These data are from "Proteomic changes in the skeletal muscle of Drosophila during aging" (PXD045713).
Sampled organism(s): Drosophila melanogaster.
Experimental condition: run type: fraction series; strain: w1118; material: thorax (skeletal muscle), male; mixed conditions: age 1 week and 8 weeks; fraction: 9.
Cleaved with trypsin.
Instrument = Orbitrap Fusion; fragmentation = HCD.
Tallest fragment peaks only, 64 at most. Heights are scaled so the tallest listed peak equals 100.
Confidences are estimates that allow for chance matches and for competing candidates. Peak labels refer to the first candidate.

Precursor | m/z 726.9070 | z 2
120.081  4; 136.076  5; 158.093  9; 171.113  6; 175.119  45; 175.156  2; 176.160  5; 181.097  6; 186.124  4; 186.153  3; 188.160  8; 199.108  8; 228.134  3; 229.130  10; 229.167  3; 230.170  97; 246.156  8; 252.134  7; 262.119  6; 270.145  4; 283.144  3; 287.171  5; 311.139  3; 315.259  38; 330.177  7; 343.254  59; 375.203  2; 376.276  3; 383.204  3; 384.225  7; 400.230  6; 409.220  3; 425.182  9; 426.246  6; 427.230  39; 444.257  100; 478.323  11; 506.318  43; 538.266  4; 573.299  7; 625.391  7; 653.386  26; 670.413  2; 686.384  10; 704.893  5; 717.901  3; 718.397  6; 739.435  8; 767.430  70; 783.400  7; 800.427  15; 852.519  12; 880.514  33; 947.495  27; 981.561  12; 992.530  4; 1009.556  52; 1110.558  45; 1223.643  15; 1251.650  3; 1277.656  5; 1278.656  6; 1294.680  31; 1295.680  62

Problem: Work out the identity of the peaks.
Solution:
* 175.119 = y1
* 246.156 = y2
* 444.257 = y4
* 573.299 = y5
* 686.384 = y6
* 800.427 = y7
* 947.495 = y8
* 1110.558 = y9
* 343.254 = b1
* 506.318 = b2
* 653.386 = b3
* 767.430 = b4
* 880.514 = b5
* 1009.556 = b6
* 158.093 = y1-NH3
* 229.130 = y2-NH3
* 330.177 = y3-NH3
* 426.246 = y4-H2O
* 427.230 = y4-NH3
* 783.400 = y7-NH3
* 992.530 = b6-NH3
* 315.259 = a1
* 478.323 = a2
* 625.391 = a3
* 739.435 = a4
* 852.519 = a5
* 981.561 = a6
* 717.901 = precursor-H2O 2+
* 718.397 = precursor-NH3 2+
* 171.113 = int PT-CO
* 181.097 = int PT-H2O
* 199.108 = int PT
* 228.134 = int NL
* 252.134 = int PTA-H2O
* 262.119 = int FN
* 270.145 = int PTA
* 283.144 = int YF-CO
* 311.139 = int YF
* 375.203 = int FNL
* 425.182 = int YFN
* 538.266 = int YFNL
* 120.081 = F immonium
* 136.076 = Y immonium
* 230.170 = intact tag

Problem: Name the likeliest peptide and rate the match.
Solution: [TMT6plex]-LYFNLEPTAR, 99%